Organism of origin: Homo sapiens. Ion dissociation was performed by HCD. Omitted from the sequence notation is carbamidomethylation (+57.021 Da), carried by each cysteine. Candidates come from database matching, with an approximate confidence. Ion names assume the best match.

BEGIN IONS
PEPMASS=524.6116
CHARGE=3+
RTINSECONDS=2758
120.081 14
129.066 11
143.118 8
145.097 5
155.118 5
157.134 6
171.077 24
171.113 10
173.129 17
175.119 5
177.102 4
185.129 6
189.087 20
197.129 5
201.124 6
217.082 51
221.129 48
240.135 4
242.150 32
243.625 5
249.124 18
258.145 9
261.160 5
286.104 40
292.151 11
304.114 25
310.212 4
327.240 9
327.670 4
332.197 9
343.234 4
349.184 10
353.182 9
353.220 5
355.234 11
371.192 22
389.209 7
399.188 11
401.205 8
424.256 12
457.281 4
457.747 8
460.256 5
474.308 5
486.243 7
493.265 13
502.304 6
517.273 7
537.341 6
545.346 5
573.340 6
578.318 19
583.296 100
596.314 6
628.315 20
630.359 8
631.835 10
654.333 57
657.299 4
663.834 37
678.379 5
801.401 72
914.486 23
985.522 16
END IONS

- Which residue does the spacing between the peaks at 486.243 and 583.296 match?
  The residue mass of proline (P) is 97.053, which matches the gap of 97.053.

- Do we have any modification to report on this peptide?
  Nope.

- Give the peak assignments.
  583.296: y5 | 801.401: y7 | 654.333: y6 | 217.082: b2 | 286.104: b3-H2O | 242.150: GLA internal | 304.114: b3 | 914.486: y8 | 189.087: a2 | 578.318: y11^2 | 173.129: SI-CO internal | 985.522: y9 | 120.081: imm(F) | 493.265: y9^2 | 355.234: IGLA internal | 292.151: y5^2 | 399.188: b4-H2O | 349.184: y3 | 171.113: IG internal | 258.145: SIG internal | 332.197: ALF internal | 457.747: y8^2 | 143.118: IG-CO internal | 401.205: y7^2 | 486.243: y4 | 185.129: LA internal | 201.124: SI internal | 157.134: LA-CO internal | 175.119: y1 | 678.379: y13^2 | 243.625: y4^2 | 261.160: LF internal | 240.135: SIG-H2O internal | 327.670: y6^2

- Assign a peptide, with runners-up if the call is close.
  TDSIGLALFAPHSSR (prob. 0.99)

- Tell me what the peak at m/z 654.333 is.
  The ion y6 gives the peak at m/z 654.333; it corresponds to the last 6 residues (APHSSR), charge 1+.

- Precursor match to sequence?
  Theory gives m/z 524.6107; the error is then +1.7 ppm.

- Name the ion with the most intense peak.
  The signal at m/z 583.296 corresponds to y5, namely the last 5 residues (PHSSR), charge 1+.

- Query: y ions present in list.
  y1, y3, y4, y5, y6, y7, y8, y9, y11 and y13.